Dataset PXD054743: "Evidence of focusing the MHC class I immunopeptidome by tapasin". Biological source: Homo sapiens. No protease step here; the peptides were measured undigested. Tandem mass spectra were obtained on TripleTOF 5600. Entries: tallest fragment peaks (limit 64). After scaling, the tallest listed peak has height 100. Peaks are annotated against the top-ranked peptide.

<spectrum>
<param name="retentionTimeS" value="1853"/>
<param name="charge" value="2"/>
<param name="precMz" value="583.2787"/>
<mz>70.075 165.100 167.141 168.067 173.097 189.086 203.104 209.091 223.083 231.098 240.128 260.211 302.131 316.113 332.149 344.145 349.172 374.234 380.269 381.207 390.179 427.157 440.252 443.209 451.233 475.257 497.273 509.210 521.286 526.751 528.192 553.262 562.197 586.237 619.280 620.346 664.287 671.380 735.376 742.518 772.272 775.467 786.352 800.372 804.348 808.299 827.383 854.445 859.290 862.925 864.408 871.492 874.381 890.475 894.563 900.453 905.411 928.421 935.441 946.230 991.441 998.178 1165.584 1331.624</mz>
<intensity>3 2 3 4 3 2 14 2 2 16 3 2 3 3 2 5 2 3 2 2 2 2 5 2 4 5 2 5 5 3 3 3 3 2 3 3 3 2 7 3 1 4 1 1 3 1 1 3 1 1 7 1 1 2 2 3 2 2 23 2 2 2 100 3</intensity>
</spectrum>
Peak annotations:
mz,ion
203.104,a2
231.098,b2
302.131,b3
316.113,int. AED
344.145,int. EDV
374.234,y3
390.179,int. M[Oxidation]NK
509.210,b9-NH3++
528.192,b5-H2O
620.346,y5
735.376,y6
864.408,y7
935.441,y8
Call: TEAEDVM[Oxidation]NKL (0.99)
Calculated mass: 1164.5333 Da
Mass error: +8.2 ppm
Matched intensity: 30%
Backbone bonds with an ion: 5 of 9
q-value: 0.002
Precursor neutral mass: 1164.543 Da
Order not shown by the fragments: T1-E2, V6-M7, N8-L10